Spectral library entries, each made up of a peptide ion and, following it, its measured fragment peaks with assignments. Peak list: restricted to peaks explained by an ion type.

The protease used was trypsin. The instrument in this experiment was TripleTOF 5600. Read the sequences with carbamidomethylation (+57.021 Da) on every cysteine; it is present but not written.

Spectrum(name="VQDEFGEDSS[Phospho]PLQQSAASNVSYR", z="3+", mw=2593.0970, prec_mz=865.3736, mz=np.array([2594.100,1869.744,1789.795,1727.684,1640.662,1512.570,1420.719,1414.609,1384.528,1210.585,1193.544,1192.562,1174.382,1082.517,1076.423,1065.503,1064.513,1007.383,954.464,920.368,805.340,796.396,794.373,779.357,778.390,725.354,676.307,658.289,638.327,619.279,597.291,596.781,541.761,533.255,532.766,524.287,520.205,472.199,467.266,425.216,343.164,338.185,326.133,244.095,228.136,211.105,175.120,136.076,120.081]), rel_int=np.array([64.3,9.7,8.6,8.7,9.2,13.6,16.6,4.7,10.0,21.9,9.8,4.3,3.6,61.2,18.6,11.7,5.6,10.3,81.2,18.3,36.9,100.0,5.3,4.2,4.3,59.8,4.1,7.2,16.0,15.9,3.6,6.5,10.3,5.2,7.2,11.2,5.4,20.8,6.5,31.3,11.0,15.0,5.4,5.1,12.8,4.9,6.5,5.6,4.2]), ion=["parent","b17","y16","b15","b14","b13","y13","b13-H3PO4","b12","y11","y11-NH3","y11-H2O","b10","y10","b10-H3PO4","y10-NH3","y10-H2O","b9","y9","b8","b7","y7","y14^2+","y7-NH3","y7-H2O","y6","b6","b6-H2O","y5","b5","y11-NH3^2+","y11-H2O^2+","y10^2+","y10-NH3^2+","y10-H2O^2+","y4","internal QDEF","b4","internal PLQQ","y3","b3","y2","b3-NH3","internal QD","b2","b2-NH3","y1","immonium Y","immonium F"])
Confidence: fairly high, 95%

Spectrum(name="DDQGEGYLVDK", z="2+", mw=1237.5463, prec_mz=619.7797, mz=np.array([991.471,990.484,977.427,959.427,880.445,878.356,823.429,747.246,694.373,637.357,495.752,474.290,416.137,361.207,262.140,231.061,203.065,147.115,136.076,129.102]), rel_int=np.array([21.9,3.1,12.5,3.1,100.0,7.8,20.0,3.9,56.4,11.7,12.5,31.7,13.2,34.3,47.6,18.0,9.4,10.9,15.6,11.7]), ion=["y9-NH3","y9-H2O","b9","b9-H2O","y8","b8","y7","b7-H2O","y6","y5","y9-H2O^2+","y4","b4","y3","y2","b2","a2","y1","immonium Y","y1-H2O"])
Confidence: high, 99%

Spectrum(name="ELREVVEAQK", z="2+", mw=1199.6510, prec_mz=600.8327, mz=np.array([1071.615,1054.555,1026.552,941.506,926.495,909.466,898.494,855.458,837.441,827.461,726.416,708.404,698.422,627.341,609.331,592.322,591.825,528.278,510.270,500.286,475.247,399.236,382.208,346.208,258.148,147.112,130.086,129.102,101.072]), rel_int=np.array([11.6,56.7,36.1,5.8,56.5,6.7,22.2,100.0,17.4,43.3,49.0,8.7,29.7,26.0,9.6,21.2,14.1,26.6,8.7,10.9,7.7,17.3,12.5,14.5,22.4,14.4,12.5,32.7,12.5]), ion=["y9","b9","a9","y8-NH3","b8","b8-NH3","a8","b7","b7-H2O","a7","b6","b6-H2O","a6","b5","b5-H2O","parent-NH3^2+","parent-H2O^2+","b4","b4-H2O","a4","y4","b3","b3-NH3","y3","y2-NH3","y1","y1-NH3","y1-H2O","immonium Q"])
Confidence: high, 99%